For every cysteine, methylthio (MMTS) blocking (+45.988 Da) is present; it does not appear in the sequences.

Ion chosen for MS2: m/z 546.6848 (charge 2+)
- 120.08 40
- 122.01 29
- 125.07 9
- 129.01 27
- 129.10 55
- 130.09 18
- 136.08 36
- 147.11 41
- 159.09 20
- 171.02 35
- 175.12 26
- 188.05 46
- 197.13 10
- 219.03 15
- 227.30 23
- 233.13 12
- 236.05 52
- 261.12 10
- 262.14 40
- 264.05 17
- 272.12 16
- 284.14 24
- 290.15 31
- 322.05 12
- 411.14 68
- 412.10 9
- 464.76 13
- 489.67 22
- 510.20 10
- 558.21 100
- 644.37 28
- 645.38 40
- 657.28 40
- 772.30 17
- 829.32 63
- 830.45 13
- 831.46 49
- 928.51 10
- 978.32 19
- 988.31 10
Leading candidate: NCGDVFCDK
Reliability: very high, 99%
Lower-ranked matches: n/a
Modifications: only the fixed ones; Chemical formula: C42H65N11O15S4; Precursor mass error: +0.6 ppm; Intensity explained: 52%; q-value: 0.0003; Order not fixed by the main ion series: none
Peak annotations:
120.08	imm(F)
129.10	y1-H2O
130.09	y1-NH3
147.11	y1
236.05	a2
262.14	y2
264.05	b2
272.12	internal-GDV
322.05	internal-CGD
411.14	y3
412.10	internal-FCD
558.21	y4
657.28	y5
772.30	y6
829.32	y7
978.32	y8

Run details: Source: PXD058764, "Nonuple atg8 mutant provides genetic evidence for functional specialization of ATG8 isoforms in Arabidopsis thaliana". Sampled organism(s): Arabidopsis thaliana. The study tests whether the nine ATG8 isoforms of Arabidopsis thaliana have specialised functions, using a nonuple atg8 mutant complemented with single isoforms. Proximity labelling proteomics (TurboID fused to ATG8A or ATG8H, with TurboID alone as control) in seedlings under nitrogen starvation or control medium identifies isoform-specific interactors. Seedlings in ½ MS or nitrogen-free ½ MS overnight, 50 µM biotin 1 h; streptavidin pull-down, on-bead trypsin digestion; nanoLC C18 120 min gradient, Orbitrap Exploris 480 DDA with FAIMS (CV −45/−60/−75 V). The protease used was trypsin. MS/MS on Orbitrap Exploris 480, fragmentation by HCD.